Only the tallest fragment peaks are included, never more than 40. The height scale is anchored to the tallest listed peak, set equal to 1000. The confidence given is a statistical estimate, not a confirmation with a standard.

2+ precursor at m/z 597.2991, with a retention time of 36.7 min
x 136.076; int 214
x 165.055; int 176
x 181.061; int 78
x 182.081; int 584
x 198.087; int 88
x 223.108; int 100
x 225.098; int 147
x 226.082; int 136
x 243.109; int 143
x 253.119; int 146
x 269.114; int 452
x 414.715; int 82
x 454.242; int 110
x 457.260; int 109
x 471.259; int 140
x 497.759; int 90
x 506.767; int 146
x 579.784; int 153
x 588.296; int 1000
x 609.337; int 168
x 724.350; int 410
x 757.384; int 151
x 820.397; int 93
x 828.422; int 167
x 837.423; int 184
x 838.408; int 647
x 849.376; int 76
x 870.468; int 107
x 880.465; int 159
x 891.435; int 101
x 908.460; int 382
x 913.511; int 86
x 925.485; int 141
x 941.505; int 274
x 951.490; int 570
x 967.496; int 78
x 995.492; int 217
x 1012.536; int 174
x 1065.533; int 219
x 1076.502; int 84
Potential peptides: {"QNLNDRLASY": 0.99}
Chemical formula: C50H80N16O18; Monoisotopic mass: 1192.5836 Da; Error: -0.0 ppm; Explained intensity: 66%; Bonds covered: 6 of 9; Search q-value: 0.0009; Measured neutral mass: 1192.584 Da; Cleavage: one end was not made by the enzyme; Stretches of unproven order: N4-D5, R6-A8
Fragment ions: imm(Y) at 136.076, y1 at 182.081, b2-H2O at 225.098, b2-NH3 at 226.082, b2 at 243.109, y2 at 269.114, b8-H2O^2 at 454.242, b9-H2O^2 at 497.759, b9^2 at 506.767, prec-H2O^2 at 588.296, y5 at 609.337, y7-H2O at 820.397, b7-NH3 at 837.423, y7 at 838.408, b8-NH3 at 908.460, b8 at 925.485, y8 at 951.490, b9-NH3 at 995.492, y9 at 1065.533

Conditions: Organism: Homo sapiens. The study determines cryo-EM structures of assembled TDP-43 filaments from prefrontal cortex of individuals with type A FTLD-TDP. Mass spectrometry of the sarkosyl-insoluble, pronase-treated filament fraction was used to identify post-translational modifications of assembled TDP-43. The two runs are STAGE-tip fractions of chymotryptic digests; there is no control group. The digesting enzyme was chymotrypsin. Data were collected with HCD fragmentation on Orbitrap Eclipse.